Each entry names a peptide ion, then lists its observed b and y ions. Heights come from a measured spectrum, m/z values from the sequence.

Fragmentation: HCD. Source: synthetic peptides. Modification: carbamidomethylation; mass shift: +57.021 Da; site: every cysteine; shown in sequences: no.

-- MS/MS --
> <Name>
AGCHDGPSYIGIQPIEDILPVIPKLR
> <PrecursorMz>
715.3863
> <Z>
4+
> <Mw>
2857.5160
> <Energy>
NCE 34
# m/z, RA, Annotation
1502.930, 39, y13
1405.878, 17, y12
1356.600, 31, b13
1292.794, 94, y11
1228.542, 75, b12
1163.751, 66, y10
1115.458, 241, b11
1058.436, 97, b10
1048.724, 61, y9
945.352, 193, b9
935.640, 227, y8
901.051, 20, y16++
822.556, 1000, y7
815.998, 15, y14++
782.289, 76, b8
751.969, 261, y13++
725.503, 41, y6
703.443, 17, y12++
695.257, 9, b7
678.804, 8, b13++
646.900, 44, y11++
626.435, 97, y5
614.774, 15, b12++
598.204, 52, b6
582.379, 27, y10++
558.232, 73, b11++
541.182, 77, b5
529.722, 20, b10++
524.866, 13, y9++
513.351, 406, y4
501.648, 47, y13+++
473.180, 58, b9++
468.324, 35, y8++
426.155, 26, b4
416.298, 12, y3
411.782, 155, y7++
391.648, 11, b8++
313.721, 13, y5++
288.203, 13, y2
257.179, 41, y4++
175.119, 59, y1
129.066, 5, b2

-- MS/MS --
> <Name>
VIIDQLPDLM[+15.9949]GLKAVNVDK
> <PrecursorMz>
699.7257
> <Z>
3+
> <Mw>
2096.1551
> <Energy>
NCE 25
# m/z, RA, Annotation
1415.756, 65, y13
943.009, 831, y17++
886.467, 589, y16++
828.953, 176, y15++
764.924, 280, y14++
708.382, 1000, y13++
602.342, 74, y11++
569.329, 106, b5
326.244, 77, b3
213.160, 483, b2
147.113, 98, y1

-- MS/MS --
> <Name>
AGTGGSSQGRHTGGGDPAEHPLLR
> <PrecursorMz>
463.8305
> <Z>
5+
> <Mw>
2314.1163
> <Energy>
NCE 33
# m/z, RA, Annotation
932.531, 91, y8
835.478, 54, y7
764.441, 83, y6
696.011, 55, y21+++
677.003, 22, y20+++
660.339, 25, y13++
657.996, 24, y19+++
635.399, 201, y5
628.986, 52, y18+++
609.815, 53, y12++
599.975, 19, y17+++
581.304, 59, y11++
557.289, 99, y16+++
498.340, 1000, y4
466.769, 772, y8++
418.243, 64, y7++
401.287, 89, y3
382.724, 20, y6++
318.203, 122, y5++
311.515, 40, y8+++
288.203, 54, y2
249.674, 182, y4++
230.114, 19, b3
175.119, 126, y1
129.066, 107, b2

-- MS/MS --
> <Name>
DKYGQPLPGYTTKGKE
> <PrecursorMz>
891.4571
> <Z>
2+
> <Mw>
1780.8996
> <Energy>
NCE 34
# m/z, RA, Annotation
883.452, 138, y8
826.430, 180, y7
802.409, 149, b7
689.325, 104, b6
663.367, 370, y6
661.325, 71, b12++
592.273, 301, b5
562.320, 460, y5
490.756, 129, y9++
464.214, 288, b4
461.272, 791, y4
407.193, 812, b3
333.177, 529, y3
276.155, 351, y2
244.129, 1000, b2
148.060, 77, y1

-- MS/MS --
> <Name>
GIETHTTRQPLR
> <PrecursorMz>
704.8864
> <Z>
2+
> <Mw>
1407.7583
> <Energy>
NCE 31
# m/z, RA, Annotation
1234.654, 297, b11
1024.517, 107, b9
896.458, 106, b8
871.511, 32, y7
770.463, 27, y6
639.310, 68, b6
619.834, 77, y10++
617.831, 114, b11++
555.312, 1000, y9++
538.262, 69, b5
513.314, 107, y4
512.762, 39, b9++
504.789, 113, y8++
436.259, 22, y7++
401.203, 31, b4
385.256, 151, y3
300.155, 56, b3
288.203, 16, y2
175.119, 581, y1
171.113, 91, b2

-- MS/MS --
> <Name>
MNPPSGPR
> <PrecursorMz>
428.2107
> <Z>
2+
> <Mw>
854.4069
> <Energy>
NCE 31
# m/z, RA, Annotation
724.374, 66, y7
610.331, 701, y6
513.278, 429, y5
416.225, 64, y4
362.690, 8, y7++
343.143, 2, b3
329.193, 17, y3
305.669, 1000, y6++
272.172, 6, y2
257.143, 156, y5++
246.091, 160, b2
175.119, 6, y1

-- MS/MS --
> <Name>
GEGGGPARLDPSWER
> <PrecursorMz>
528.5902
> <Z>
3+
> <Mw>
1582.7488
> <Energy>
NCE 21
# m/z, RA, Annotation
910.438, 21, b10
789.353, 9, y6
699.350, 1000, y13++
674.326, 127, y5
670.839, 88, y12++
642.328, 67, y11++
613.817, 84, y10++
577.273, 5, y4
529.773, 10, y8++
490.241, 9, y3
455.723, 55, b10++
398.209, 5, b9++
358.136, 11, b5
337.666, 61, y5++
301.114, 12, b4
244.093, 24, b3
187.071, 193, b2

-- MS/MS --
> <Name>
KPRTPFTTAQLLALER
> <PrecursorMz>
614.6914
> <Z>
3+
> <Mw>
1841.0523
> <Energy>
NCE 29
# m/z, RA, Annotation
1241.700, 23, b11
1128.616, 93, b10
1115.642, 36, y10
1014.594, 94, y9
1000.557, 168, b9
929.520, 54, b8
913.547, 214, y8
857.486, 203, y15++
842.509, 490, y7
834.478, 25, b15++
828.473, 80, b7
808.960, 12, y14++
769.956, 7, b14++
727.425, 77, b6
714.451, 628, y6
713.414, 70, b13++
677.896, 168, b12++
621.354, 463, b11++
601.367, 1000, y5
564.812, 713, b10++
500.782, 400, b9++
488.283, 640, y4
465.264, 282, b8++
457.277, 16, y8++
421.758, 22, y7++
417.246, 187, y3
414.740, 169, b7++
382.256, 10, b3
364.216, 65, b6++
357.729, 16, y6++
304.162, 66, y2
301.187, 33, y5++
290.682, 6, b5++
226.155, 7, b2
175.119, 102, y1

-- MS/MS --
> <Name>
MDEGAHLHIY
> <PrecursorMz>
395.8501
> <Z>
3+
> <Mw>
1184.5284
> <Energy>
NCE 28
# m/z, RA, Annotation
891.378, 113, b8
810.426, 331, y7
754.319, 59, b7
682.367, 140, y5
641.235, 41, b6
545.308, 104, y4
527.751, 1000, y9++
470.238, 209, y8++
446.193, 143, b8++
432.224, 205, y3
405.716, 345, y7++
377.206, 43, y6++
341.687, 127, y5++
295.165, 328, y2
247.075, 156, b2
182.081, 551, y1